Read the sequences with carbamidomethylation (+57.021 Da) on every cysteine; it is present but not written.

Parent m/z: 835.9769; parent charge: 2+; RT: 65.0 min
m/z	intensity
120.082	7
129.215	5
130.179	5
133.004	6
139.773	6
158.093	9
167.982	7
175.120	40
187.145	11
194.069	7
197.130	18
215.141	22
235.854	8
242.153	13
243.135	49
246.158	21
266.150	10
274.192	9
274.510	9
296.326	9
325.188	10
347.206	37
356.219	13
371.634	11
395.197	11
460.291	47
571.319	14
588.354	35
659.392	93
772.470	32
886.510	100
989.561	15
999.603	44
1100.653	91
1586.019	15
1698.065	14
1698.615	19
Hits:
#1 GALESLTLNLAQLTAR (99%)
Monoisotopic mass: 1669.9363 Da
Explained intensity: 77%
Bond coverage: 11 of 15
Protein: Matrilin-4 (MATN4, O95460)
Position in protein: 595-610
Protein's organism: Homo sapiens
Order not shown by the fragments: G1-L3, E4-L6
Fragment ions: 886.51 y8; 659.39 y6; 1100.65 y10; 243.14 int(LE); 460.29 y4; 999.60 y9; 175.12 y1; 347.21 y3; 588.35 y5; 772.47 y7; 215.14 int(LT); 246.16 y2; 197.13 int(LT-H2O); 571.32 b6; 242.15 b3; 187.15 int(LT-CO); 158.09 y1-NH3

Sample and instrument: Source species: Homo sapiens. Tandem mass spectra were obtained by HCD.